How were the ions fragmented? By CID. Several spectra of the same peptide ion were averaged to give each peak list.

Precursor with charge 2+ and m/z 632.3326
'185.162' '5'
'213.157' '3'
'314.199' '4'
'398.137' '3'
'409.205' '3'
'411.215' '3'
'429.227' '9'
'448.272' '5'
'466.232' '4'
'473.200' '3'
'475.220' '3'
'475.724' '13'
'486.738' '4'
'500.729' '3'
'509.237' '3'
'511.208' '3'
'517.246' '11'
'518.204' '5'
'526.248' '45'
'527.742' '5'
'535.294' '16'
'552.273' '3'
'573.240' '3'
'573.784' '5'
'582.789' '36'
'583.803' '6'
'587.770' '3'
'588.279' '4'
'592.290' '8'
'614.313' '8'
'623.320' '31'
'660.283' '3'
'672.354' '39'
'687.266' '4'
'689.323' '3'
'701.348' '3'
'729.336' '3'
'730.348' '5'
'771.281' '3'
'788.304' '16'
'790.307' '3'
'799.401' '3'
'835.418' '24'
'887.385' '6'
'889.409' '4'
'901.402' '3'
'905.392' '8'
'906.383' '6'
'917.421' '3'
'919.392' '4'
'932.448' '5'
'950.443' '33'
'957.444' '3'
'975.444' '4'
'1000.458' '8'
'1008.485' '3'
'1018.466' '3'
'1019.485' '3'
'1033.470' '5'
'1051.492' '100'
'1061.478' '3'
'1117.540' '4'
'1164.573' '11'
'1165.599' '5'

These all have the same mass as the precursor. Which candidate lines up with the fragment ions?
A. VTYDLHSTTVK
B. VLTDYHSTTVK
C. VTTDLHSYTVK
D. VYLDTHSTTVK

B; VLTDYHSTTVK.

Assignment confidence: 99%
Fragment ions:
ion	m/z
y9	1051.492
y9^2	526.248
y6	672.354
y10^2	582.789
y8	950.443
parent-18^2	623.320
y7	835.418
y5	535.294
y8^2	475.724
y9-18^2	517.246
y10	1164.573
b4	429.227
b9-18	1000.458
b5	592.290
y8-18	932.448
a2	185.162
y10-18^2	573.784
y9-18	1033.470
y4	448.272
b3	314.199
b10	1117.540
b9 iso1	1019.485
b2	213.157
b8	917.421
b6	729.336
a6	701.348
y7-18^2	409.205
b9	1018.466
b4-18	411.215
b9-18^2	500.729